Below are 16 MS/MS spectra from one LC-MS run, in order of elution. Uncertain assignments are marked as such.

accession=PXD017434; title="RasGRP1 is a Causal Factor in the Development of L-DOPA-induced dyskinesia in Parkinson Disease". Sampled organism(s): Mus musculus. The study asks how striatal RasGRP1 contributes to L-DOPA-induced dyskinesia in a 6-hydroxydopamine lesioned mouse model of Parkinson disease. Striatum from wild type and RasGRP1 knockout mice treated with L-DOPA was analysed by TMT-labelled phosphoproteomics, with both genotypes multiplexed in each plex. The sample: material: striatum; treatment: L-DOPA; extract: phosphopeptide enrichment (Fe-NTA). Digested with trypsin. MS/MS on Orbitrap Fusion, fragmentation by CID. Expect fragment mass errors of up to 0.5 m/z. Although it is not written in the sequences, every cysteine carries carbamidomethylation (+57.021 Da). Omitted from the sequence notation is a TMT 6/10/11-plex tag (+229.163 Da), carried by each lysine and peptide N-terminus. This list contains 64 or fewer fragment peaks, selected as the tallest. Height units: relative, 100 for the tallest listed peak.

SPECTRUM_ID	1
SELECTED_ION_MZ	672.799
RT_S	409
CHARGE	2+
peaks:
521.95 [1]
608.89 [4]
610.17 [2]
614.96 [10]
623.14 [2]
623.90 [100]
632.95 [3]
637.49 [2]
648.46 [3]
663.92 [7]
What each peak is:
| m/z | ion |
|---|---|
| 610.17 | b4-H3PO4+ |
| 623.90 | precursor-H3PO4++ |
| 663.92 | precursor-H2O++ |
Proposed sequence: HS[+79.9663]SSYNQGR
Estimated confidence: 20%
Other contenders: HSSS[+79.9663]YNQGR - 20%; HSS[+79.9663]SYNQGR - 20%

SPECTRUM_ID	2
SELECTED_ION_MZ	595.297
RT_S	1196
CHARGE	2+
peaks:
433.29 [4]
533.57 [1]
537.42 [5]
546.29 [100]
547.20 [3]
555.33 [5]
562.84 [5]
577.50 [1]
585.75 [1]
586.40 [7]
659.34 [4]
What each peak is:
| m/z | ion |
|---|---|
| 433.29 | y2+ |
| 659.34 | b5-H3PO4+ |
| 546.29 | precursor-H3PO4++ |
| 586.40 | precursor-H2O++ |
Proposed sequence: S[+79.9663]SEGSGK
Estimated confidence: 35%
Other contenders: SS[+79.9663]EGSGK - 30%; SSEGS[+79.9663]GK - 20%

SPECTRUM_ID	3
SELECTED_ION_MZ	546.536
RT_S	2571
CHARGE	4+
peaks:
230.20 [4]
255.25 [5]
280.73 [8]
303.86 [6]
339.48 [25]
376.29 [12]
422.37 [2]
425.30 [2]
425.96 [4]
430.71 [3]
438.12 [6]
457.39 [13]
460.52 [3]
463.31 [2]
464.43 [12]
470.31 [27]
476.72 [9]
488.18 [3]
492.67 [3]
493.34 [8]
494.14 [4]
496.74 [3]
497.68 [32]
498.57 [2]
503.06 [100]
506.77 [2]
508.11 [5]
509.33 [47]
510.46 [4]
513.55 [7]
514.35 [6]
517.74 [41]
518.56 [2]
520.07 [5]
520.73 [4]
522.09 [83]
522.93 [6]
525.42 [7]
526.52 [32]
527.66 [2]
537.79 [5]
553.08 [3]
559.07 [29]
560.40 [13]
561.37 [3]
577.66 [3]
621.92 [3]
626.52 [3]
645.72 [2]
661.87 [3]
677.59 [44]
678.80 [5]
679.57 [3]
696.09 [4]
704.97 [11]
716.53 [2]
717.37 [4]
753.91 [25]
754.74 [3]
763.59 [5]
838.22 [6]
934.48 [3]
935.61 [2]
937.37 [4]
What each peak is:
| m/z | ion |
|---|---|
| 376.29 | y1+ |
| 463.31 | y2+ |
| 560.40 | y3+ |
| 621.92 | y7++ |
| 753.91 | y9++ |
| 503.06 | y9+++ |
| 559.07 | y11+++ |
| 509.33 | b3+ |
| 677.59 | b5+ |
| 339.48 | b5++ |
| 506.77 | b8++ |
| 457.39 | b9+++ |
| 704.97 | y9-H3PO4++ |
| 422.37 | b7-H3PO4++ |
| 763.59 | b11-H3PO4++ |
| 526.52 | y10+++ or y11-H3PO4+++ |
| 522.09 | precursor-H3PO4++++ |
| 510.46 | b3+ iso1 |
| 561.37 | y3+ iso1 |
Proposed sequence: HAAPAPS[+79.9663]AKSS[+79.9663]PSK
Estimated confidence: 65%
Other contenders: HAAPAPSAKS[+79.9663]S[+79.9663]PSK - 25%; HAAPAPS[+79.9663]AKS[+79.9663]SPSK - 10%

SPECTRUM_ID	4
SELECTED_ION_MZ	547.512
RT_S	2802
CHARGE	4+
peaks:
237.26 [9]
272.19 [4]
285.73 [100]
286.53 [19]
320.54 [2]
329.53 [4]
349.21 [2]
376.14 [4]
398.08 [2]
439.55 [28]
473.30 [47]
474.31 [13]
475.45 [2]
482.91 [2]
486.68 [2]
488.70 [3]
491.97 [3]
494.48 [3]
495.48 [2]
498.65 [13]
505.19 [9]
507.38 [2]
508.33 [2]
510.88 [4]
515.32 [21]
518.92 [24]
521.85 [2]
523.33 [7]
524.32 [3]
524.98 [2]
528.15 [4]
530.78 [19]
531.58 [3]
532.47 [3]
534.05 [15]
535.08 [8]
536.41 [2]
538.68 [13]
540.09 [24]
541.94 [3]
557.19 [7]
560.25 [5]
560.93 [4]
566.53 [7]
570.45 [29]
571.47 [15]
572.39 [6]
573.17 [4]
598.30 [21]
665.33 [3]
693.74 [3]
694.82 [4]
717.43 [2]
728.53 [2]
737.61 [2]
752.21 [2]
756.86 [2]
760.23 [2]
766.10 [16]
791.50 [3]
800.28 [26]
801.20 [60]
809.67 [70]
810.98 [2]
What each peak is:
| m/z | ion |
|---|---|
| 376.14 | y1+ |
| 570.45 | y3+ |
| 285.73 | y3++ |
| 801.20 | y6+ |
| 494.48 | y8++ |
| 665.33 | b10++ |
| 693.74 | b11++ |
| 809.67 | b14++ |
| 439.55 | b6-H3PO4++ |
| 800.28 | b14-H2O++ |
| 237.26 | b2++ or y2++ |
| 473.30 | y2+ or b2+ |
| 766.10 | b13++ or y14-NH3++ |
Proposed sequence: SRS[+79.9663]PGT[+79.9663]PAGEGSGSPPK
Estimated confidence: 75%
Other contenders: S[+79.9663]RSPGT[+79.9663]PAGEGSGSPPK - 15%

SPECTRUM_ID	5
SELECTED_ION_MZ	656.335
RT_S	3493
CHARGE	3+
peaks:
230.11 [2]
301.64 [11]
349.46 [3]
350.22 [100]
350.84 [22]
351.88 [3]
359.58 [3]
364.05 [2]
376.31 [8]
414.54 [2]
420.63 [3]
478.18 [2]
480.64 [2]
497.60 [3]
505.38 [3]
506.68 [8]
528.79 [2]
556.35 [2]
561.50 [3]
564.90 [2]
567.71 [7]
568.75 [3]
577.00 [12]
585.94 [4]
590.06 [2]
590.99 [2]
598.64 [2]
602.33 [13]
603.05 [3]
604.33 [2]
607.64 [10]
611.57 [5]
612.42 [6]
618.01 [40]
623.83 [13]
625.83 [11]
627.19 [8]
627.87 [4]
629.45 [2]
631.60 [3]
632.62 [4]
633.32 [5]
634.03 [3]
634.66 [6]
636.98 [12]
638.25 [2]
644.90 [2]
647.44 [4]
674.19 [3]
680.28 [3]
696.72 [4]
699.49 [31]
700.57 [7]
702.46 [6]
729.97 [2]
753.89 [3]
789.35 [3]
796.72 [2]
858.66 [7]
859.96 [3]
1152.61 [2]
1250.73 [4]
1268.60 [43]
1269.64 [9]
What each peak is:
| m/z | ion |
|---|---|
| 376.31 | y1+ |
| 505.38 | y2+ |
| 602.33 | y3+ |
| 301.64 | y3++ |
| 699.49 | y4+ |
| 350.22 | y4++ |
| 506.68 | y7++ |
| 633.32 | y9++ |
| 702.46 | b5+ |
| 789.35 | b6+ |
| 1268.60 | b10+ |
| 585.94 | b10-H3PO4++ |
| 625.83 | b10-H2O++ |
| 623.83 | precursor-H3PO4+++ |
| 700.57 | y4+ iso1 |
| 1269.64 | b10+ iso1 |
Proposed sequence: GTSQVSS[+79.9663]PSQPPEK
Estimated confidence: 95%

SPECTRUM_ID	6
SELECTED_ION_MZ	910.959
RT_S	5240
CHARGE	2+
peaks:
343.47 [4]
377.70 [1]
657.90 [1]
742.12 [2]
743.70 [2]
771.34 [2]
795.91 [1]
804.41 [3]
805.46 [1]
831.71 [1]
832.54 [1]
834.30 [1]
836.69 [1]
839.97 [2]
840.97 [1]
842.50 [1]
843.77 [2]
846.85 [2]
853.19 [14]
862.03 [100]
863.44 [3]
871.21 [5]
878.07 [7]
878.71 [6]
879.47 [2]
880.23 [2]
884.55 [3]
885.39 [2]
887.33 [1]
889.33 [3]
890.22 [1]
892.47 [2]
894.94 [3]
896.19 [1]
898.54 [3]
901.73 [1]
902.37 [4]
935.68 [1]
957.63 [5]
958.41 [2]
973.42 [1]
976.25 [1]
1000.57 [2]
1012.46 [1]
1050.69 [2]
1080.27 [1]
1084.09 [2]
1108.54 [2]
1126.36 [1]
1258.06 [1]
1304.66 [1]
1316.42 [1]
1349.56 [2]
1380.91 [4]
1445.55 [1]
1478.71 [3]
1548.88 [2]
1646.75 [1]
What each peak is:
| m/z | ion |
|---|---|
| 1108.54 | y9+ |
| 1478.71 | y13+ |
| 343.47 | b1+ |
| 1380.91 | y13-H3PO4+ |
| 884.55 | b7-NH3+ |
| 1548.88 | b13-H3PO4+ |
| 862.03 | precursor-H3PO4++ |
| 885.39 | b7-NH3+ iso1 |
Proposed sequence: LPVSSSTS[+79.9663]NLHVDR
Estimated confidence: 40%
Other contenders: LPVSSS[+79.9663]TSNLHVDR - 25%; LPVS[+79.9663]SSTSNLHVDR - 10%; LPVSS[+79.9663]STSNLHVDR - 10%

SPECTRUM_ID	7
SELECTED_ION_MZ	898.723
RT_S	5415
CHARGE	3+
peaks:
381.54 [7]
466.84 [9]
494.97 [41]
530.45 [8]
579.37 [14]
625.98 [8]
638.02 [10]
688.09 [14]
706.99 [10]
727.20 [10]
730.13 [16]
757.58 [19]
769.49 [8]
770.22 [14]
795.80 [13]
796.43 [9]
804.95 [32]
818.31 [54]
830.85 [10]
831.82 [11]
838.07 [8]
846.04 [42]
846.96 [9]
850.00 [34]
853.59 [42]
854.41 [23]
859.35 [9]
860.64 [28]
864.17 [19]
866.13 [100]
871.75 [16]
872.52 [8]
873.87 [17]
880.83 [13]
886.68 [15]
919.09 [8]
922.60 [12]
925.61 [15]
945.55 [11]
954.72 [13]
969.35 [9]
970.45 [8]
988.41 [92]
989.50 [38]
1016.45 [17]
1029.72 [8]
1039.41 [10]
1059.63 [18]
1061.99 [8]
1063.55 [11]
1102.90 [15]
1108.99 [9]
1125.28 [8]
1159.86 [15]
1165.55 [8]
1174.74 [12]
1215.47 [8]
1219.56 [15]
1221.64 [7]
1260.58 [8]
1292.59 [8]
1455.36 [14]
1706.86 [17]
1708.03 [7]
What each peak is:
| m/z | ion |
|---|---|
| 988.41 | y7+ |
| 494.97 | y7++ |
| 1059.63 | y8+ |
| 796.43 | b6+ |
| 925.61 | b7+ |
| 625.98 | b10++ |
| 818.31 | b15++ |
| 1706.86 | b16+ |
| 769.49 | b15-H3PO4++ |
| 804.95 | b16-H3PO4++ |
| 853.59 | b17-H3PO4++ |
| 1165.55 | a9+ |
| 866.13 | precursor-H3PO4+++ |
| 989.50 | y7+ iso1 |
| 1708.03 | b16+ iso1 |
Proposed sequence: AGEAS[+79.9663]AES[+79.9663]TGAADGAAPEEGEAK
Estimated confidence: 35%
Other contenders: AGEAS[+79.9663]AEST[+79.9663]GAADGAAPEEGEAK - 20%

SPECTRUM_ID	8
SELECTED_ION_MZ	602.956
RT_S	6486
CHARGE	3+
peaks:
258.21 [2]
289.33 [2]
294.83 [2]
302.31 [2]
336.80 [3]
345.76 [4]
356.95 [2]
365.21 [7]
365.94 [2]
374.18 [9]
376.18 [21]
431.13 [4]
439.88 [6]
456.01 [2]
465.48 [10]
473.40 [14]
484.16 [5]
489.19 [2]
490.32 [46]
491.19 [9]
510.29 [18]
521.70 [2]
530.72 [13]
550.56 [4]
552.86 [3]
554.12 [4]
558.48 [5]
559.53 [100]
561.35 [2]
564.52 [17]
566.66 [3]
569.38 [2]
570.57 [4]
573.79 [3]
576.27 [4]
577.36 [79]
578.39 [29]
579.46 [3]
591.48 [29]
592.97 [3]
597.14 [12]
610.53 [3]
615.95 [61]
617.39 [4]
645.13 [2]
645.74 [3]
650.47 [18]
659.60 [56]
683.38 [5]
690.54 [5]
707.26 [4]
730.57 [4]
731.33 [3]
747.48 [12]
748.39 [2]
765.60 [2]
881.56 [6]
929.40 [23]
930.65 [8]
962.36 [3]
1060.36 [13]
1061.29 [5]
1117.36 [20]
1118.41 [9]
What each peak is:
| m/z | ion |
|---|---|
| 376.18 | y1+ |
| 490.32 | y2+ |
| 577.36 | y3+ |
| 690.54 | y4+ |
| 345.76 | y4++ |
| 747.48 | y5+ |
| 374.18 | y5++ |
| 439.88 | y6++ |
| 929.40 | b6+ |
| 465.48 | b6++ |
| 1060.36 | b7+ |
| 530.72 | b7++ |
| 1117.36 | b8+ |
| 559.53 | b8++ |
| 615.95 | b9++ |
| 659.60 | b10++ |
| 962.36 | b7-H3PO4+ |
| 521.70 | b7-H2O++ |
| 510.29 | b8-H3PO4++ |
| 610.53 | b10-H3PO4++ |
| 650.47 | b10-H2O++ |
| 707.26 | b11-H2O++ |
| 597.14 | precursor-H2O+++ |
| 491.19 | y2+ iso1 |
| 578.39 | y3+ iso1 |
| 748.39 | y5+ iso1 |
| 1061.29 | b7+ iso1 |
| 1118.41 | b8+ iso1 |
Proposed sequence: SQS[+79.9663]MDAMGLSNK
Estimated confidence: 70%
Other contenders: S[+79.9663]QSMDAMGLSNK - 30%

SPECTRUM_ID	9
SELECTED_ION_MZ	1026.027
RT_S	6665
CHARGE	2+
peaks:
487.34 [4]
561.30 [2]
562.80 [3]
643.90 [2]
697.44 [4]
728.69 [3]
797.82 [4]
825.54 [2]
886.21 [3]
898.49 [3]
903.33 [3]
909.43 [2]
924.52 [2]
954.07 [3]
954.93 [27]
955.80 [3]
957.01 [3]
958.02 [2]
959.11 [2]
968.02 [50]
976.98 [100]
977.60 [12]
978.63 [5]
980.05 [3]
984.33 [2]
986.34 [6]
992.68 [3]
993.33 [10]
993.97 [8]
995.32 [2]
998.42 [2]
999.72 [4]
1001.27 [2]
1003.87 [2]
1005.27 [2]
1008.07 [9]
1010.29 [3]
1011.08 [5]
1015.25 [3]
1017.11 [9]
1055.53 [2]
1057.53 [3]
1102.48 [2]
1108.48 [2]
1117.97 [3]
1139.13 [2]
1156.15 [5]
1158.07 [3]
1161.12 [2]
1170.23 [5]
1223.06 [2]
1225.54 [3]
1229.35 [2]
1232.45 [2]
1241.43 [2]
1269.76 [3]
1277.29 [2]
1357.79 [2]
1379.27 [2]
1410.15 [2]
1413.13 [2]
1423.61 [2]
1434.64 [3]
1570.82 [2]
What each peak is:
| m/z | ion |
|---|---|
| 697.44 | y4+ |
| 825.54 | y5+ |
| 954.93 | y6+ |
| 1055.53 | y7+ |
| 487.34 | b3+ |
| 909.43 | b6+ |
| 1225.54 | y9-H3PO4+ |
| 1434.64 | y10-NH3+ |
| 898.49 | b7-H3PO4+ |
| 999.72 | b8-H3PO4+ |
| 1423.61 | b11-H2O+ |
| 1570.82 | b12-H2O+ |
| 976.98 | precursor-H3PO4++ |
| 1017.11 | precursor-H2O++ |
| 955.80 | y6+ iso1 |
Proposed sequence: TGVIQT[+79.9663]STEQSFSK
Estimated confidence: 70%
Other contenders: TGVIQTS[+79.9663]TEQSFSK - 25%

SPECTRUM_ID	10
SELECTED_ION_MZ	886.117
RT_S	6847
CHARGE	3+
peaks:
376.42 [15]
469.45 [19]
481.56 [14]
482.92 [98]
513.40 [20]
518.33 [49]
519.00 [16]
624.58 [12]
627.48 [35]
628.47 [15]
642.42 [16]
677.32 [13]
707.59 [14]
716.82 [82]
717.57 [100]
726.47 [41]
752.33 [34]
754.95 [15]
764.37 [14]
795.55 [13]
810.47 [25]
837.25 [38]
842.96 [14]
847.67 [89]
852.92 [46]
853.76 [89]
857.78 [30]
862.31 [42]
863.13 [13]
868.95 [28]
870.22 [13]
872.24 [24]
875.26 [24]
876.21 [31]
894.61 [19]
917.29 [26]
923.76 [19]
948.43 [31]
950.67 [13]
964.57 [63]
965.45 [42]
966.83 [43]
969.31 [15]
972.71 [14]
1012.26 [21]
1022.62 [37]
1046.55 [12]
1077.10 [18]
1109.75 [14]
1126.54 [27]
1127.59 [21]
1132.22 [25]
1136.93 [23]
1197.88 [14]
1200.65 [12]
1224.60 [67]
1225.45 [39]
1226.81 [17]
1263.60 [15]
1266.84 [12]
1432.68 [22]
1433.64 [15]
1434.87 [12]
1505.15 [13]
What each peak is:
| m/z | ion |
|---|---|
| 376.42 | y1+ |
| 513.40 | y2+ |
| 642.42 | y3+ |
| 810.47 | y5+ |
| 964.57 | y7+ |
| 482.92 | y7++ |
| 518.33 | y8++ |
| 1432.68 | y13+ |
| 716.82 | y13++ |
| 752.33 | y14++ |
| 852.92 | y16++ |
| 917.29 | y17++ |
| 966.83 | y18++ |
| 1224.60 | b9+ |
| 972.71 | b18++ |
| 627.48 | b4-H3PO4+ |
| 726.47 | b5-H3PO4+ |
| 1126.54 | b9-H3PO4+ |
| 875.26 | b17-H3PO4++ |
| 1132.22 | b21-H2O++ |
| 923.76 | b18-H3PO4++ or b17++ |
| 853.76 | precursor-H3PO4+++ |
| 628.47 | b4-H3PO4+ iso1 |
| 965.45 | y7+ iso1 |
| 1127.59 | b9-H3PO4+ iso1 |
| 1225.45 | b9+ iso1 |
| 1433.64 | y13+ iso1 |
Proposed sequence: TVNT[+79.9663]VESLAPGGADAPGPAEHK
Estimated confidence: 60%
Other contenders: T[+79.9663]VNTVESLAPGGADAPGPAEHK - 20%; TVNTVES[+79.9663]LAPGGADAPGPAEHK - 15%

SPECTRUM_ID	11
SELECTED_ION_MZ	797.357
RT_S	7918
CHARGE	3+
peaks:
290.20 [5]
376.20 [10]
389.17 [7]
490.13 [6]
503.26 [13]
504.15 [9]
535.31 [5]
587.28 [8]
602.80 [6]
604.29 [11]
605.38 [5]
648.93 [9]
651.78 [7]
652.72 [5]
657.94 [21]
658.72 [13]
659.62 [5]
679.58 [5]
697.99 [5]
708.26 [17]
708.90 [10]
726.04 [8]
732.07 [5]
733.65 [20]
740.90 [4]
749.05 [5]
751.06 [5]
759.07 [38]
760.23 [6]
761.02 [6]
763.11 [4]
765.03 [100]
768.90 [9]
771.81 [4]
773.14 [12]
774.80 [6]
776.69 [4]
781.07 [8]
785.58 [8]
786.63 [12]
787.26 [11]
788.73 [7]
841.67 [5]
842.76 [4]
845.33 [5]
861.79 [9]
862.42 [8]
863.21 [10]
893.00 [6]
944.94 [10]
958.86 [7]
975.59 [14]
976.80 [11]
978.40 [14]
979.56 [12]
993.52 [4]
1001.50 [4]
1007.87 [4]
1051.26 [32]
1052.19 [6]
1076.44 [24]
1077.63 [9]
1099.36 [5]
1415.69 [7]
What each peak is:
| m/z | ion |
|---|---|
| 290.20 | y2+ |
| 389.17 | y3+ |
| 503.26 | y4+ |
| 604.29 | y5+ |
| 862.42 | y7+ |
| 975.59 | y8+ |
| 657.94 | y11++ |
| 773.14 | y13++ |
| 1076.44 | b7+ |
| 651.78 | b9++ |
| 1415.69 | b10+ |
| 708.26 | b10++ |
| 1001.50 | b15++ |
| 1051.26 | b16++ |
| 648.93 | y11-H2O++ |
| 978.40 | b7-H3PO4+ |
| 602.80 | b9-H3PO4++ |
| 587.28 | y5-NH3+ or b8++ |
| 605.38 | y5+ iso1 |
| 1077.63 | b7+ iso1 |
Proposed sequence: NS[+79.9663]GYDTEPEIIEETNVDR
Estimated confidence: 70%
Other contenders: NSGY[+79.9663]DTEPEIIEETNVDR - 15%; NSGYDT[+79.9663]EPEIIEETNVDR - 10%

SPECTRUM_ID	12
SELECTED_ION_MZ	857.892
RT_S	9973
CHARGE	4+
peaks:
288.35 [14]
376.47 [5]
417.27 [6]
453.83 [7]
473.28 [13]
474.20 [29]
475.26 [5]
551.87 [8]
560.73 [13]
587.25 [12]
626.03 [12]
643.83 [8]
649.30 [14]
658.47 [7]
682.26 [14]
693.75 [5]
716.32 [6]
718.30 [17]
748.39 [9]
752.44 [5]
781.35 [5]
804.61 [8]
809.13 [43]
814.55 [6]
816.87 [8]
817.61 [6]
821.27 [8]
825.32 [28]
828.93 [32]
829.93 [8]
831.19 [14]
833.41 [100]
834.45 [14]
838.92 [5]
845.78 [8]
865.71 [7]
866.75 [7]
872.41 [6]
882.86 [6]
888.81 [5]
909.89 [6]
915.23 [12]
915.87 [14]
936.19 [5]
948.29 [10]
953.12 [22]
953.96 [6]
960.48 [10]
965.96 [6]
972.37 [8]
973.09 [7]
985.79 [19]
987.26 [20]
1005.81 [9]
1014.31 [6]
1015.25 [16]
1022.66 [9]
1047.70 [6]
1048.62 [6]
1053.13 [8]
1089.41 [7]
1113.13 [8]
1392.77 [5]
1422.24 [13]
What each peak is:
| m/z | ion |
|---|---|
| 288.35 | y2+ |
| 417.27 | y3+ |
| 474.20 | y4+ |
| 587.25 | y5+ |
| 716.32 | y6+ |
| 831.19 | y7+ |
| 960.48 | y8+ |
| 1089.41 | y9+ |
| 453.83 | b6++ |
| 560.73 | b8++ |
| 718.30 | b11++ |
| 987.26 | b15++ |
| 1022.66 | b16++ |
| 752.44 | b12-H3PO4++ |
| 816.87 | b13-H3PO4++ |
| 833.41 | precursor-H3PO4++++ |
| 475.26 | y4+ iso1 |
Proposed sequence: AVQHLQTISNLS[+79.9663]ENQAS[+79.9663]EEEDELGELR
Estimated confidence: 45%
Other contenders: AVQHLQTIS[+79.9663]NLSENQAS[+79.9663]EEEDELGELR - 25%; AVQHLQT[+79.9663]ISNLSENQAS[+79.9663]EEEDELGELR - 25%

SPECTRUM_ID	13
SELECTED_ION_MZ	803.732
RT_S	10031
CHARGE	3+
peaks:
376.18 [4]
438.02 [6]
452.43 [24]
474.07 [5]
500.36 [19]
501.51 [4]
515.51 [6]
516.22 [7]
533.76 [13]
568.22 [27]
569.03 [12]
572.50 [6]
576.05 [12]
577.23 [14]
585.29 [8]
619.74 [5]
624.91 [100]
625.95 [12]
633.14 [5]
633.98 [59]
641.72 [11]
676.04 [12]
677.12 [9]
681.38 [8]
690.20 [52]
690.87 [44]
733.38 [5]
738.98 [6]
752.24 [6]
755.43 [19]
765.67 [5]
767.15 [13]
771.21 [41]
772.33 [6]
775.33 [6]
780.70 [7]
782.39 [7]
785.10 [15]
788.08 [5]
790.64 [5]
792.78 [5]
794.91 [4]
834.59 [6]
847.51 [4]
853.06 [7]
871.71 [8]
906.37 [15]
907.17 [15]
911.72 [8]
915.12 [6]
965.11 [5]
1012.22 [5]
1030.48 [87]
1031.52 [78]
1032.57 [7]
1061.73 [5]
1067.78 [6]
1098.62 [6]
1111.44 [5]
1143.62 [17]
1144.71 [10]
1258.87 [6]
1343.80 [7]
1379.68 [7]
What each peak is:
| m/z | ion |
|---|---|
| 1030.48 | y9+ |
| 1143.62 | y10+ |
| 1343.80 | y12+ |
| 906.37 | y16++ |
| 452.43 | b6++ |
| 533.76 | b7++ |
| 577.23 | b8++ |
| 633.98 | b9++ |
| 1379.68 | b10+ |
| 738.98 | b11++ |
| 782.39 | b12++ |
| 1061.73 | b17++ |
| 500.36 | b3-H3PO4+ |
| 585.29 | b9-H3PO4++ |
| 624.91 | b9-H2O++ |
| 641.72 | b10-H3PO4++ |
| 690.20 | b10++ or b11-H3PO4++ |
| 771.21 | precursor-H3PO4+++ |
| 501.51 | b3-H3PO4+ iso1 |
| 1144.71 | y10+ iso1 |
Proposed sequence: SNS[+79.9663]PAHYSLLPSLQMDALR
Estimated confidence: 75%
Other contenders: S[+79.9663]NSPAHYSLLPSLQMDALR - 15%; SNSPAHY[+79.9663]SLLPSLQMDALR - 5%

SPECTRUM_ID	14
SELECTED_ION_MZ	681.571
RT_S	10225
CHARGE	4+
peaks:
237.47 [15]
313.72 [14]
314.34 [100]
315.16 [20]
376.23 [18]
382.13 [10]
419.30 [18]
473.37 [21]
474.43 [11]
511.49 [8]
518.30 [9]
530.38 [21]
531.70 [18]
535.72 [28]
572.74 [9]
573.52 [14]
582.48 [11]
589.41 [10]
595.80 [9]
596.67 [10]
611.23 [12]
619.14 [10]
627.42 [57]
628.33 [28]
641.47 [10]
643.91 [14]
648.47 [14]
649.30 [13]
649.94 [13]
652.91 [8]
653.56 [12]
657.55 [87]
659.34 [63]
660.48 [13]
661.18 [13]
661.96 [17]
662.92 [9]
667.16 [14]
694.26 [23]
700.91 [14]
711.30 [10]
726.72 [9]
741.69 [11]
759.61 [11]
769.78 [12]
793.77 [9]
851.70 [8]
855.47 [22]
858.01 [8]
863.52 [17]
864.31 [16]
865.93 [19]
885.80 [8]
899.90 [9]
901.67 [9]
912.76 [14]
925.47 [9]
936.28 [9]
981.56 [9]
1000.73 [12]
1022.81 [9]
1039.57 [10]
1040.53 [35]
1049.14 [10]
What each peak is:
| m/z | ion |
|---|---|
| 376.23 | y1+ |
| 473.37 | y2+ |
| 530.38 | y3+ |
| 627.42 | y4+ |
| 314.34 | y4++ |
| 759.61 | y11++ |
| 851.70 | y13++ |
| 659.34 | b4+ |
| 855.47 | b6+ |
| 863.52 | b14-H3PO4++ |
| 657.55 | precursor-H3PO4++++ |
| 628.33 | y4+ iso1 |
| 660.48 | b4+ iso1 |
Proposed sequence: DQGEPVS[+79.9663]PSEDEPFSWPGPK
Estimated confidence: 45%
Other contenders: DQGEPVSPS[+79.9663]EDEPFSWPGPK - 45%; DQGEPVSPSEDEPFS[+79.9663]WPGPK - 5%

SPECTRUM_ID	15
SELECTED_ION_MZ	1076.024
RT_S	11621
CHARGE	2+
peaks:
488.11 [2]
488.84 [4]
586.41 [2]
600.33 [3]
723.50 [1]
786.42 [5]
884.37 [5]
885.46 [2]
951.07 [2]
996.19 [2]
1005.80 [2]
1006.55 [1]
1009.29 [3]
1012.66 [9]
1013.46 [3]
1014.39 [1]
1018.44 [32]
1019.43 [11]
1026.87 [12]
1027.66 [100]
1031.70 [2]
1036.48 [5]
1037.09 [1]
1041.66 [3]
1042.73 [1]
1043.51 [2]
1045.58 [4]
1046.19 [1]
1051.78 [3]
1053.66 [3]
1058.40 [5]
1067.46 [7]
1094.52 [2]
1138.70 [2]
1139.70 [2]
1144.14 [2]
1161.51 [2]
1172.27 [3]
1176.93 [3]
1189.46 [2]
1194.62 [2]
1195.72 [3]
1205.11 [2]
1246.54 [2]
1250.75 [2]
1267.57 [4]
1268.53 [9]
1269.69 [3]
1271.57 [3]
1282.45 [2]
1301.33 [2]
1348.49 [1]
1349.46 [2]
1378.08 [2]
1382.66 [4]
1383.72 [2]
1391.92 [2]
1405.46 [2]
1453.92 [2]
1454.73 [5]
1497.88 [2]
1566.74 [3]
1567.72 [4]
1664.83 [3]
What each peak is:
| m/z | ion |
|---|---|
| 488.11 | y4+ |
| 1267.57 | y11+ |
| 1382.66 | y12+ |
| 1566.74 | y14+ |
| 884.37 | b6+ |
| 1250.75 | y11-NH3+ |
| 600.33 | b4-H3PO4+ |
| 786.42 | b6-H3PO4+ |
| 1026.87 | precursor-H3PO4++ |
| 885.46 | b6+ iso1 |
| 1383.72 | y12+ iso1 |
Proposed sequence: TSS[+79.9663]IADEGTYTLDSILR
Estimated confidence: 40%
Other contenders: TS[+79.9663]SIADEGTYTLDSILR - 35%; T[+79.9663]SSIADEGTYTLDSILR - 15%

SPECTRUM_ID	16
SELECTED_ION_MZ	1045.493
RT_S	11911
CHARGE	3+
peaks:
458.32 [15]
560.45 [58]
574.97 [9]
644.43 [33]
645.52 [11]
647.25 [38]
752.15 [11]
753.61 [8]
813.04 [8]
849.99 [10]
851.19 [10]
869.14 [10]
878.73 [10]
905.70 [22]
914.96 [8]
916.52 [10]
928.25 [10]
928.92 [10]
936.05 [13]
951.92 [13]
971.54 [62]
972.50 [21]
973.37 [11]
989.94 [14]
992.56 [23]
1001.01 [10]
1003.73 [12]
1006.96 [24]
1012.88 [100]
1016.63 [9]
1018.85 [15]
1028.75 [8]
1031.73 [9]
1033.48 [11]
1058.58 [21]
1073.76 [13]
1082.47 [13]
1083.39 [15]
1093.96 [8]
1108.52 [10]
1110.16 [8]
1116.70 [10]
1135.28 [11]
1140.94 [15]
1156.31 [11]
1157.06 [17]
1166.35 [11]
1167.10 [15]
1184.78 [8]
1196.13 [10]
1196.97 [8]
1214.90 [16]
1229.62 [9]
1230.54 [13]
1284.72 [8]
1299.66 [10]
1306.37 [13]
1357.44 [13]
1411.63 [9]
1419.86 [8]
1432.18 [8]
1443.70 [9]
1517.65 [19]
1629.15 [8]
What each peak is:
| m/z | ion |
|---|---|
| 560.45 | y3+ |
| 647.25 | y4+ |
| 992.56 | y7+ |
| 753.61 | y11++ |
| 1082.47 | y17++ |
| 458.32 | b2+ |
| 644.43 | b3+ |
| 971.54 | b6+ |
| 1058.58 | b7+ |
| 1284.72 | b9+ |
| 914.96 | b14++ |
| 1033.48 | y17-H3PO4++ |
| 1012.88 | precursor-H3PO4+++ |
| 645.52 | b3+ iso1 |
| 972.50 | b6+ iso1 |
Proposed sequence: DLWPMVSPEDTQSLS[+79.9663]FSEESPSK
Estimated confidence: 65%
Other contenders: DLWPMVSPEDTQSLSFS[+79.9663]EESPSK - 25%; DLWPMVSPEDTQS[+79.9663]LSFSEESPSK - 5%